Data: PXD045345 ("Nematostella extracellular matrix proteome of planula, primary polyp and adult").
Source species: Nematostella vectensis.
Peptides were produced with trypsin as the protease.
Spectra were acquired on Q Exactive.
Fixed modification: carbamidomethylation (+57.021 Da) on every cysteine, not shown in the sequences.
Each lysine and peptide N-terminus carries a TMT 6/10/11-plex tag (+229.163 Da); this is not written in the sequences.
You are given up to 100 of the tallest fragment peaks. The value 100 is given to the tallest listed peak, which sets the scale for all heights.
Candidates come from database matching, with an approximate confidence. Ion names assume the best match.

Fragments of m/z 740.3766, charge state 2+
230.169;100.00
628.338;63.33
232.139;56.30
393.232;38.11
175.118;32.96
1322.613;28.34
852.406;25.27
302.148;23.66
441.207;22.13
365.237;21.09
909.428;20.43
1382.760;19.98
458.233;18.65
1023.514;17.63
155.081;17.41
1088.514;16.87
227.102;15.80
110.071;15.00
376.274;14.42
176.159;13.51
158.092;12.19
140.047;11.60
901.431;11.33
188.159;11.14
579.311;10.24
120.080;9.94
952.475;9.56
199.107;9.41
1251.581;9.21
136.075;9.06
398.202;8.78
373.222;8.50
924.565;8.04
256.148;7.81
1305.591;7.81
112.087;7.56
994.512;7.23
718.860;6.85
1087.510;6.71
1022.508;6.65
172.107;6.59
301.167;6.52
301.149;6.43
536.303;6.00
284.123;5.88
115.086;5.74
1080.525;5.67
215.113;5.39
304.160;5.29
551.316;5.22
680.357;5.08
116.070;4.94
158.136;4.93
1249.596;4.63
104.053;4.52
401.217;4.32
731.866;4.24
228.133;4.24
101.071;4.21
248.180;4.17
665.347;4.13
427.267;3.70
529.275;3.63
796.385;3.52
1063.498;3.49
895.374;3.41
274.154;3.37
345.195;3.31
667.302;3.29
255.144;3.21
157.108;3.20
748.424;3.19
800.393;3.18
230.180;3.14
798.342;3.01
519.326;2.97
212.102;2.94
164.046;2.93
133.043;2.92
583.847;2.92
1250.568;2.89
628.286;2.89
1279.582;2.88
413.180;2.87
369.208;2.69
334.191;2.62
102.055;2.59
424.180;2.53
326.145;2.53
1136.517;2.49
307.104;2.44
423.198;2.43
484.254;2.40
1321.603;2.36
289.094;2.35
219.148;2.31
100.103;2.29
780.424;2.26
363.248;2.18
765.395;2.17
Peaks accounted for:
102.055	immonium E
112.087	immonium R-NH3
136.075	immonium Y
157.108	y1-H2O
158.092	y1-NH3
175.118	y1
215.113	y2-NH3
230.169	tag ion
232.139	y2
284.123	internal-PEG
365.237	a1
393.232	b1
441.207	y4-NH3
458.233	y4
551.316	a2
579.311	b2
628.338	y6
680.357	b3
800.393	y8
852.406	b5
901.431	y9
909.428	b6
994.512	a7
1022.508	b7
1087.510	y10
Sequences that fit:
#1 YWTGDGIPEGR - very high
Modified residues: only the fixed ones
Elemental formula: C64[13C]4H99N16[15N]O20
Matched intensity: 51%
Backbone bonds with an ion: 8 of 10
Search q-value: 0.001
Source protein: Glycoside hydrolase family 5 domain-containing protein (NEMVEDRAFT_v1g247291, A7STC8)
Taxon: Nematostella vectensis